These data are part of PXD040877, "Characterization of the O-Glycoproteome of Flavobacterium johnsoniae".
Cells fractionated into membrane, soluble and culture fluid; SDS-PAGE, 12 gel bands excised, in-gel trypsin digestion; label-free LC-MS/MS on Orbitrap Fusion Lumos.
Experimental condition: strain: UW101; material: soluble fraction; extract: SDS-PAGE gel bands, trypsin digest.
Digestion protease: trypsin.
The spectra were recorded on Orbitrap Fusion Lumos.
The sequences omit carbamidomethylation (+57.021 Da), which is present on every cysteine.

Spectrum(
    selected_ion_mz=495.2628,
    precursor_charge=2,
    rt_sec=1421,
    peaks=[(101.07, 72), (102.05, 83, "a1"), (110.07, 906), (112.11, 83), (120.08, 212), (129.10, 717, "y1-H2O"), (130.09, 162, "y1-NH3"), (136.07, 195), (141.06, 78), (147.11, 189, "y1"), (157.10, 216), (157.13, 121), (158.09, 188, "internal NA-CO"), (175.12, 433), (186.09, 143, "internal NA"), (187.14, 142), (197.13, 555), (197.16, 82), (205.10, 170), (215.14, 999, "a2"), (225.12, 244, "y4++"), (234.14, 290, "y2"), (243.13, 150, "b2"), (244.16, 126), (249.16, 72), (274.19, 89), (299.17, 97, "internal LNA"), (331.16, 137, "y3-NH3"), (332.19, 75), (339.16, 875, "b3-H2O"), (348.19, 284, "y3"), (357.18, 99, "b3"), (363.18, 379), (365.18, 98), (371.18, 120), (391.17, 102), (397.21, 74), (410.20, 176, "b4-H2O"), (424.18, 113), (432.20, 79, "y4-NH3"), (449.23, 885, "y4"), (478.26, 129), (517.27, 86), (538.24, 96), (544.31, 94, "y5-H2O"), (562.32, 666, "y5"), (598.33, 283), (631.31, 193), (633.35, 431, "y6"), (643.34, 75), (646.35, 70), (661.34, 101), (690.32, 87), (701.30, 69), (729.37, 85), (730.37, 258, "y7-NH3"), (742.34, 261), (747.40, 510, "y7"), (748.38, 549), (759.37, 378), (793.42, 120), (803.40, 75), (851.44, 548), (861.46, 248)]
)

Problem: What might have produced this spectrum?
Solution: ELNALTNSK
Probability: 99%

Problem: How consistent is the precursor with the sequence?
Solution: Computed m/z 495.2667, giving -8.0 ppm error.

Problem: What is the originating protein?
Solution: Outer membrane efflux protein (Fjoh_1353, A5FK84), residues 213 to 221.

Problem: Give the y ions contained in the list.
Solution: y1, y2, y3, y4, y5, y6 and y7.